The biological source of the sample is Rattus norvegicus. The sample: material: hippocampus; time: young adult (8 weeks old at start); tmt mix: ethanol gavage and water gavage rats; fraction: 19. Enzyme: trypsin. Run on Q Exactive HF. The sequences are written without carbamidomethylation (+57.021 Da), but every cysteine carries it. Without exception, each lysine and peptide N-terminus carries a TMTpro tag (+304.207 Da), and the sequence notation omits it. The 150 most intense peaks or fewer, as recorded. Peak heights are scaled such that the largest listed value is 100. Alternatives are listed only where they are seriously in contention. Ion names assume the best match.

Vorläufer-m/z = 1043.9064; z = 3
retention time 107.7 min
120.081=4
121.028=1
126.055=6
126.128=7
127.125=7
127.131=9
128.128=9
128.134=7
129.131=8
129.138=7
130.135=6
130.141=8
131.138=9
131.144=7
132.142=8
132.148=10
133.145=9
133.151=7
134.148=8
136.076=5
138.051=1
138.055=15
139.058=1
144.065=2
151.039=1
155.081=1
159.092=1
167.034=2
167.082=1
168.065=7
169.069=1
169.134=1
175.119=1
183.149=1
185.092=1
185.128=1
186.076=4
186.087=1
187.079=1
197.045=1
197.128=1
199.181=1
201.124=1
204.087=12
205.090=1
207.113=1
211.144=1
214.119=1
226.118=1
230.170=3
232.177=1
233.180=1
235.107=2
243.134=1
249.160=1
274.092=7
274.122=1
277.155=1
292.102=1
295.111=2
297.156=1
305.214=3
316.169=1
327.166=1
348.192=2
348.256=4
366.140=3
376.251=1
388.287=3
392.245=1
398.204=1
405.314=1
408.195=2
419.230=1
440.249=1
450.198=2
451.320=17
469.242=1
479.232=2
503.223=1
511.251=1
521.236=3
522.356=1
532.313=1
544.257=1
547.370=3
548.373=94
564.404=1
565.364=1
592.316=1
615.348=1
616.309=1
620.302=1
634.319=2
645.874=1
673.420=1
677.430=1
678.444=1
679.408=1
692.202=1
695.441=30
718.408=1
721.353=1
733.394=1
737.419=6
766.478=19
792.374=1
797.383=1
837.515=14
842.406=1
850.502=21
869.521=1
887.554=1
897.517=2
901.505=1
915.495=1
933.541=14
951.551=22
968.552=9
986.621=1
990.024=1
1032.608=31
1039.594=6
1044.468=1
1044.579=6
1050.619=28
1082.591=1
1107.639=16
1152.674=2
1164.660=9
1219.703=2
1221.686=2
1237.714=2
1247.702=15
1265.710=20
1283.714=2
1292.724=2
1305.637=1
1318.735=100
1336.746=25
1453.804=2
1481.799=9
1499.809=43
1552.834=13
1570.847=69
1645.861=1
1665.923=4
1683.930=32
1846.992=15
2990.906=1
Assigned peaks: 120.081 imm F, 126.128 reporter ion, 127.125 reporter ion, 127.131 reporter ion, 128.128 reporter ion, 128.134 reporter ion, 129.131 reporter ion, 129.138 reporter ion, 130.135 reporter ion, 130.141 reporter ion, 131.138 reporter ion, 131.144 reporter ion, 132.142 reporter ion, 132.148 reporter ion, 133.145 reporter ion, 133.151 reporter ion, 134.148 reporter ion, 136.076 imm Y, 185.128 int. AI, 201.124 int. TV, 207.113 int. AY-28, 214.119 int. VGG, 235.107 int. AY, 249.160 int. IY-28, 274.122 int. AMA, 277.155 int. IY, 295.111 int. YM, 305.214 tag ion, 316.169 int. MLA, 348.192 int. YAI, 348.256 a1, 376.251 b1, 408.195 int. IYM, 419.230 int. AYAI, 451.320 y1, 479.232 int. AIYM, 511.251 int. YAIY, 548.373 y2, 673.420 b4-64, 677.430 y3-18, 695.441 y3, 737.419 b4, 766.478 y4, 837.515 y5, 850.502 b5, 887.554 b6-64, 933.541 b6-18, 951.551 b6, 968.552 y6, 986.621 b7-64, 1032.608 b7-18, 1039.594 y7, 1050.619 b7, 1107.639 b8, 1152.674 y8, 1164.660 b9, 1237.714 a10, 1247.702 b10-18, 1265.710 b10, 1283.714 y9, 1318.735 b11-18, 1336.746 b11, 1481.799 b12-18, 1499.809 b12, 1552.834 b13-18, 1570.847 b13, 1665.923 b14-18, 1683.930 b14, 1846.992 b15
Rank 1: ATM[+15.9949]LLTVGGTAYAIYMLAMAAFPK, probability 99%
PTMs: oxidation on M3; Chemical formula: C132[13C]14H235N27[15N]4O37S3; Calculated mass: 3128.6973 Da; Error: +0.0 ppm; Explained intensity: 86%; Bond coverage: 21 of 23; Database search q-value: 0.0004; Neutral mass: 3128.697 Da